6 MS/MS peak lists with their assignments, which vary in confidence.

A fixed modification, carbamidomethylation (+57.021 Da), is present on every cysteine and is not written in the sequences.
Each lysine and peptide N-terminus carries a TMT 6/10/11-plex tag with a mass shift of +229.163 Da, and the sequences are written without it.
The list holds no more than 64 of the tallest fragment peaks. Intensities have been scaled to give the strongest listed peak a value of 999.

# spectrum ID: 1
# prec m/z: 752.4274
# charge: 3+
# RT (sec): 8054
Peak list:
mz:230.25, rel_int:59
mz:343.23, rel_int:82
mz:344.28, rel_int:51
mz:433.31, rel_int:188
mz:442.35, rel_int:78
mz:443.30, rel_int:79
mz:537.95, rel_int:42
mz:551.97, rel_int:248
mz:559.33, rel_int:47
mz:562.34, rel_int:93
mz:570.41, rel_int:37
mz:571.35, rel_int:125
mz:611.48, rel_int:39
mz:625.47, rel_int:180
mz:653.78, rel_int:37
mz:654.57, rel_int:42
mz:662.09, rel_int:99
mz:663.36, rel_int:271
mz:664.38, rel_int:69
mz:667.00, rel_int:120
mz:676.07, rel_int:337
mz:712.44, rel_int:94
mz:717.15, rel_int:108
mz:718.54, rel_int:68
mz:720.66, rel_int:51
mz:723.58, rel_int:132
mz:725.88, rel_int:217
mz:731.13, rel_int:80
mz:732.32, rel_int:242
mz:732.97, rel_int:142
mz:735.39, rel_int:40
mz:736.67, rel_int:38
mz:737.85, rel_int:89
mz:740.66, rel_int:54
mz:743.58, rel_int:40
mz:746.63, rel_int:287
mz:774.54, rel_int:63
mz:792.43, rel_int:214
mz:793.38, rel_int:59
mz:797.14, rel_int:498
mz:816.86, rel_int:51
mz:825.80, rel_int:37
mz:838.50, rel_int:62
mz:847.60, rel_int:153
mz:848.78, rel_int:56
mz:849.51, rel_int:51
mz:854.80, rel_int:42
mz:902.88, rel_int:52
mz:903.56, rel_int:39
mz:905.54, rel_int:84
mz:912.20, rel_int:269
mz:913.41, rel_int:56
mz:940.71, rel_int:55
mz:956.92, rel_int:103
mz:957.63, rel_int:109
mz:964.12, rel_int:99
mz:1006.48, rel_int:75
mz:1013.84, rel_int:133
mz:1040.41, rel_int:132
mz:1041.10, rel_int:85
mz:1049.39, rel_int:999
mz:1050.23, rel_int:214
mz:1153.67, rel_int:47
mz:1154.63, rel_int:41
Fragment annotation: [(433.31, "y2 +GK"), (562.34, "y3 +E"), (663.36, "y4 +T"), (792.43, "y5 +E"), (905.54, "y6 +I"), (1006.48, "y7 +T"), (1153.67, "y8 +F"), (956.92, "y13^2+"), (343.23, "b1 +L"), (559.33, "b3 +SE"), (551.97, "b6^2+ +KGE"), (625.47, "b7^2+ +F"), (676.07, "b8^2+ +T"), (732.32, "b9^2+ +I"), (797.14, "b10^2+ +E"), (847.60, "b11^2+ +T"), (912.20, "b12^2+ +E"), (940.71, "b13^2+ +G"), (667.00, "b8-18^2+"), (723.58, "b9-18^2+"), (746.63, "precursor-18^3+"), (664.38, "y4 isotope"), (793.38, "y5 isotope"), (1154.63, "y8 isotope")]
Ranked matches:
* LSEKGEFTIETEGK: secure
Monoisotopic mass: 2254.2665 Da
Intensity explained: 49%
Protein's organism: Rattus norvegicus
Precursor neutral mass: 2254.260 Da

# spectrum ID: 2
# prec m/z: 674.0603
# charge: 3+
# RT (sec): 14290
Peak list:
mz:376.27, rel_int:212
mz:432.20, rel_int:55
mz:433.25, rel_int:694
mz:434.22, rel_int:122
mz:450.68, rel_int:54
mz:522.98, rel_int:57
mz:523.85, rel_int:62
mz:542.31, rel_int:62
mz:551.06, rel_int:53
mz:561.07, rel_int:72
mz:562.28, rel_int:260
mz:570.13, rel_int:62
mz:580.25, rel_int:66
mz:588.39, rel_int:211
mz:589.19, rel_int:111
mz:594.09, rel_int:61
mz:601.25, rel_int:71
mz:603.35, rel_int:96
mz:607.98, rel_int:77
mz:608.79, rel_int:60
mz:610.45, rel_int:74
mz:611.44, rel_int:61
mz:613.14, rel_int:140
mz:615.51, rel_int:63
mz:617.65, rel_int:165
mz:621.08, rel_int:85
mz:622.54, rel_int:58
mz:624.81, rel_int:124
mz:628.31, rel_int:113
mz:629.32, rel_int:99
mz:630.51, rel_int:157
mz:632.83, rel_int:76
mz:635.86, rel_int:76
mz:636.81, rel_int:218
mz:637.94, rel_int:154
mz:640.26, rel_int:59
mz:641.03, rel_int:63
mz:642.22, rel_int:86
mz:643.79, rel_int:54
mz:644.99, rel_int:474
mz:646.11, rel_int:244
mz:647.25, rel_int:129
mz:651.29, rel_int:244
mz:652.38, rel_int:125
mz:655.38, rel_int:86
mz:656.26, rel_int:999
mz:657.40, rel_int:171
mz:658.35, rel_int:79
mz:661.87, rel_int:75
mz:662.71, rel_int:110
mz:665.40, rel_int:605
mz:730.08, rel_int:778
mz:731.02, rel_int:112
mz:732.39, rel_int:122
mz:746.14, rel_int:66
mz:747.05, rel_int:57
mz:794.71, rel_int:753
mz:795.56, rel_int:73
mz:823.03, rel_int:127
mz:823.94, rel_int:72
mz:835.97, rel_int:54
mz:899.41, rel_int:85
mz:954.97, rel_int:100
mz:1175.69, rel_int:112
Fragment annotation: [(376.27, "y1 +K"), (433.25, "y2 +G"), (562.28, "y3 +E"), (732.39, "y5 +GL"), (899.41, "b7"), (523.85, "b8^2+ +F"), (1175.69, "b9 +E"), (588.39, "b9^2+"), (644.99, "b10^2+ +I"), (730.08, "b12^2+ +GL"), (794.71, "b13^2+ +E"), (823.03, "b14^2+ +G"), (635.86, "b10-18^2+"), (434.22, "y2 isotope")]
Ranked matches:
* GIASLDLFEIGLEGK: probable
Monoisotopic mass: 2019.1658 Da
Intensity explained: 40%
Protein's organism: Rattus norvegicus
Precursor neutral mass: 2019.159 Da

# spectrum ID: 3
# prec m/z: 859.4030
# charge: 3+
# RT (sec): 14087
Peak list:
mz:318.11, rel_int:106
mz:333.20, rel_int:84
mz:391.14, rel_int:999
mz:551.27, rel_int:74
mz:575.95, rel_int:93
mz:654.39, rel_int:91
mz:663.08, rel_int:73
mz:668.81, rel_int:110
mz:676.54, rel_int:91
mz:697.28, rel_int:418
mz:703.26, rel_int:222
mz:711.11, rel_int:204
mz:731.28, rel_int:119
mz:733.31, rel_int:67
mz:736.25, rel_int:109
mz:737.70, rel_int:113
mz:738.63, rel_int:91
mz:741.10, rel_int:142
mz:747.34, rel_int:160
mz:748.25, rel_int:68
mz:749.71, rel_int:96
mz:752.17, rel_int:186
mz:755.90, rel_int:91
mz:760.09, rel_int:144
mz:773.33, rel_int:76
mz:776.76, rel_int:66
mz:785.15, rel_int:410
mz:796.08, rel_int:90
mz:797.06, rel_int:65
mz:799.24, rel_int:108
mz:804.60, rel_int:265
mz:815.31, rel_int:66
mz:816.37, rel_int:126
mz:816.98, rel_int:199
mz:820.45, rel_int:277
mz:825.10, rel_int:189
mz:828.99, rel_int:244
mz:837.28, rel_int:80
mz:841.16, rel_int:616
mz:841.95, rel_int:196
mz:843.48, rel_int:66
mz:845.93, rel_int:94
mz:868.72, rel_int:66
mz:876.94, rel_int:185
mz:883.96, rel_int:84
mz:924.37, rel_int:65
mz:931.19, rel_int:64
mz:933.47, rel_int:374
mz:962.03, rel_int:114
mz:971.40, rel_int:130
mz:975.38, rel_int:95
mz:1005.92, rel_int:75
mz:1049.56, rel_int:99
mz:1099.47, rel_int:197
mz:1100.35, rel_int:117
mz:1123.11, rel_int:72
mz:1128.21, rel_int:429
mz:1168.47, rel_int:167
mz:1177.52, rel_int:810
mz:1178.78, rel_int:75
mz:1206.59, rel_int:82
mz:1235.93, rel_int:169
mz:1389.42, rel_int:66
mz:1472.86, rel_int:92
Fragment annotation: [(654.39, "y6"), (711.11, "y7 +G"), (755.90, "b12^2+"), (820.45, "b13^2+ +E"), (876.94, "b14^2+ +L"), (933.47, "b15^2+ +I"), (962.03, "b16^2+ +G"), (1099.47, "b18^2+ +QF"), (1128.21, "b19^2+ +G"), (1177.52, "b20^2+ +V"), (1049.56, "y10-17"), (924.37, "b15-18^2+")]
Ranked matches:
* M[Oxidation]TEAQEDGQSTSELIGQFGVGF: uncertain
Precursor neutral mass: 2575.187 Da

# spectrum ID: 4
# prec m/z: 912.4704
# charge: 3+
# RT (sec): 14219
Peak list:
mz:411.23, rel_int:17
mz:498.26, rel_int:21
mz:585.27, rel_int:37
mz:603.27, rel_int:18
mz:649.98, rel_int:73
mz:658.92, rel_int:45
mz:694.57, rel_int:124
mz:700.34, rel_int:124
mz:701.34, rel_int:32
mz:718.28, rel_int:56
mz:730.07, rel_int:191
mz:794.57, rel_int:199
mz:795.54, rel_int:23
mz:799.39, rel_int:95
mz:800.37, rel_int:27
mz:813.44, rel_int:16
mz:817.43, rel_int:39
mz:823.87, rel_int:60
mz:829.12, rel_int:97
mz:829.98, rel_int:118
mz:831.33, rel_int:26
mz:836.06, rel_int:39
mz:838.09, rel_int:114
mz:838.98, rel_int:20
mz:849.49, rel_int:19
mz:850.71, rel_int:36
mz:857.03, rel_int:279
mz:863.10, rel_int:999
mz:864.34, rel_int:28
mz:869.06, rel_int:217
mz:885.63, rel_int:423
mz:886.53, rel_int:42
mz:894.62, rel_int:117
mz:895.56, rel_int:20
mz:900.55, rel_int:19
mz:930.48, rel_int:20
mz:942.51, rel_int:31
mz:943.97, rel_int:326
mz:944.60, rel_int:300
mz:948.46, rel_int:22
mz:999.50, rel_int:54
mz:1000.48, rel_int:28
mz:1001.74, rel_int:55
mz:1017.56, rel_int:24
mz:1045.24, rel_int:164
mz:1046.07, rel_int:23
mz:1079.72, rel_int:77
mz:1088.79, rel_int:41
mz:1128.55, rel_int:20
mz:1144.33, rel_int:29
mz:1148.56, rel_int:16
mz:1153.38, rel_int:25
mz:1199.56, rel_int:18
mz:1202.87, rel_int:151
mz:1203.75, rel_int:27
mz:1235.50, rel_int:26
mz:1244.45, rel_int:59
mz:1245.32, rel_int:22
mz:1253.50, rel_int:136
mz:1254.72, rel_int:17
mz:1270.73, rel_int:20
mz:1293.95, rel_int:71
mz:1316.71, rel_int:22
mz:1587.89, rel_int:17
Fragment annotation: [(849.49, "y8"), (948.46, "y9 +V"), (1148.56, "y11 +SL"), (942.51, "b8"), (1316.71, "b12"), (694.57, "b13^2+ +A"), (730.07, "b14^2+ +A"), (1587.89, "b15 +E"), (794.57, "b15^2+"), (838.09, "b16^2+ +S"), (894.62, "b17^2+ +L"), (943.97, "b18^2+ +V"), (1045.24, "b20^2+ +DS"), (1088.79, "b21^2+ +S"), (1202.87, "b23^2+ +EV"), (1253.50, "b24^2+ +T"), (831.33, "y8-18"), (930.48, "y9-18"), (829.12, "b16-18^2+"), (885.63, "b17-18^2+"), (1079.72, "b21-18^2+"), (700.34, "a6")]
Ranked matches:
* TGPAATTLSDTAAAESLVDSSEVTVI: probable
Monoisotopic mass: 2734.3963 Da
Intensity explained: 43%
Protein's organism: Rattus norvegicus
Precursor neutral mass: 2734.389 Da

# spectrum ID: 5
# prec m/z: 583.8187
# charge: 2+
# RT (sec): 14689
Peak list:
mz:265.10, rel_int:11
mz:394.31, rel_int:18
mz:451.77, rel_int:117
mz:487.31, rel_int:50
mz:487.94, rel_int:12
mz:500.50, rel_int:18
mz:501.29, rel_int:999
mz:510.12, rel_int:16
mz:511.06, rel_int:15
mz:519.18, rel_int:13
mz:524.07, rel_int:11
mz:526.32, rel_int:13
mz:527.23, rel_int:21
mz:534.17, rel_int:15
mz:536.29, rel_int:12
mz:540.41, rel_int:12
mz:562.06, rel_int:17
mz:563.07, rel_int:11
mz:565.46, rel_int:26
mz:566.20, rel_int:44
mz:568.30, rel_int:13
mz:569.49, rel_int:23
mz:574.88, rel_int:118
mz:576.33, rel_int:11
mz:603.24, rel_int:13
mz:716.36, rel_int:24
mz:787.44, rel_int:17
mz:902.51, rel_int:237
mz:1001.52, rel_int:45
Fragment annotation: [(265.10, "y2 +VF"), (716.36, "b4"), (787.44, "b5 +A"), (902.51, "b6 +D"), (1001.52, "b7 +V"), (574.88, "precursor-18^2+")]
Ranked matches:
* MIELADVF: secure
Monoisotopic mass: 1165.6256 Da
Intensity explained: 23%
Precursor neutral mass: 1165.623 Da

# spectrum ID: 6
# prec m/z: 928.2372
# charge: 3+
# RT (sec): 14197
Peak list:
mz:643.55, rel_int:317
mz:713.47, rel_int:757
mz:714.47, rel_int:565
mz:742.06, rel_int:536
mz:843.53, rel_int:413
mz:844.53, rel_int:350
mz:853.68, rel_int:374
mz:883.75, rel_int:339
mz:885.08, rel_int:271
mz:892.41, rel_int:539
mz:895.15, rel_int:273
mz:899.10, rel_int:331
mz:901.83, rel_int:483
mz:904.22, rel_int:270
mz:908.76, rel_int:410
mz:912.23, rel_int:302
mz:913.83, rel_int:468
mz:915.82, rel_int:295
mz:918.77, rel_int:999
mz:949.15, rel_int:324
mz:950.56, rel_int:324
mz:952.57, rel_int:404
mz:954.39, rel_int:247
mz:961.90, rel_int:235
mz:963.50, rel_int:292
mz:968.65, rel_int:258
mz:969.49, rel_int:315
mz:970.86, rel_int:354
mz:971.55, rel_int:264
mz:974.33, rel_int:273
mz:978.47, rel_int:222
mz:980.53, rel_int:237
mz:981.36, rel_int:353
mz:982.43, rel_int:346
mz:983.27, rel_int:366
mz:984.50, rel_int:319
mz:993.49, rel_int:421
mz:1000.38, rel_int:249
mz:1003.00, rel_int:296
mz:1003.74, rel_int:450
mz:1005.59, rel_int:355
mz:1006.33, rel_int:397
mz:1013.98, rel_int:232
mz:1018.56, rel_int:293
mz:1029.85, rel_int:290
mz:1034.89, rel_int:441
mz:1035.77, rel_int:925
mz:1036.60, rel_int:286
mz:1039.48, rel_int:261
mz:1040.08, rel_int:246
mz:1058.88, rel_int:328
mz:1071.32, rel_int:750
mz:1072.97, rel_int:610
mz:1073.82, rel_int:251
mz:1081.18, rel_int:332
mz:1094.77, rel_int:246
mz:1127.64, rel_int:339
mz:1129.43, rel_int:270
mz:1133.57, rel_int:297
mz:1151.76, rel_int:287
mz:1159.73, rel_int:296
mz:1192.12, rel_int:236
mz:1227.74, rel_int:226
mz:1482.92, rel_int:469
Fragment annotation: [(843.53, "y5"), (1034.89, "y17^2+"), (713.47, "b5"), (980.53, "b8 +PGL"), (1127.64, "b9 +F"), (969.49, "b17^2+"), (1018.56, "b18^2+ +P"), (904.22, "b16-18^2+")]
Ranked matches:
* VVTIAPGLFATPLLTTLPDKVR selected as M+2: outside chance
Precursor neutral mass: 2781.690 Da (M+2 peak)

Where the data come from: In terms of species, the sample is from Rattus norvegicus. Sample details: strain: Han Wistar (RjHan:WI); time: 12 weeks on diet; diet: CDAA and CSAA animals mixed in one TMT plex. Digestion enzyme: trypsin. Instrument: Orbitrap Fusion Lumos; fragmentation: CID. Fragment tolerance: 0.5 m/z.